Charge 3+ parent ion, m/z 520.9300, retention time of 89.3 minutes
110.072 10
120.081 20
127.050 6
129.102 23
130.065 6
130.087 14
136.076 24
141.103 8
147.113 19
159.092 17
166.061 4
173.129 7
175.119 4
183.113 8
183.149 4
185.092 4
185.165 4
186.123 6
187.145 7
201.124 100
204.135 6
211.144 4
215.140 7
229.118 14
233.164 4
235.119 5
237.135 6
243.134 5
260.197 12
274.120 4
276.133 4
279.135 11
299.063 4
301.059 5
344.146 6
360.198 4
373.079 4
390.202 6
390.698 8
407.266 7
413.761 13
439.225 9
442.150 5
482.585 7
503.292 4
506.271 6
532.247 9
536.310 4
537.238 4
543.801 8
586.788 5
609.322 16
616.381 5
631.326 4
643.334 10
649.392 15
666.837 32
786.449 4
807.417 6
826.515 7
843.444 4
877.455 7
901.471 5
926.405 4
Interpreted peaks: 147.113 -> y(1); 260.197 -> y(2); 407.266 -> y(3); 204.135 -> y(3)++; 536.310 -> y(4); 649.392 -> y(5); 786.449 -> y(6); 901.471 -> y(7); 543.801 -> y(8)++; 609.322 -> y(9)++; 666.837 -> y(10)++; 482.585 -> y(11)+++; 229.118 -> b(2); 344.146 -> b(3); 129.102 -> y(1)-H2O; 130.087 -> y(1)-NH3; 201.124 -> a(2); 215.140 -> int(LE-CO); 243.134 -> int(LE); 390.202 -> int(LEF); 110.072 -> immonium H; 120.081 -> immonium F
Likeliest peptide: DLDMK(+57.02)DHLEFLK
Est. probability: 80%
Alternatives: none of these - 20%
Neutral mass: 1559.768 Da

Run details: The sample analysed here came from Saccharomyces cerevisiae. Sample details: treatment: anti-FLAG pull-down (bait Xrn1-FLAG); extract: SDS-PAGE in-gel tryptic digest. The digestion used trypsin. Acquisition: HCD on Q Exactive.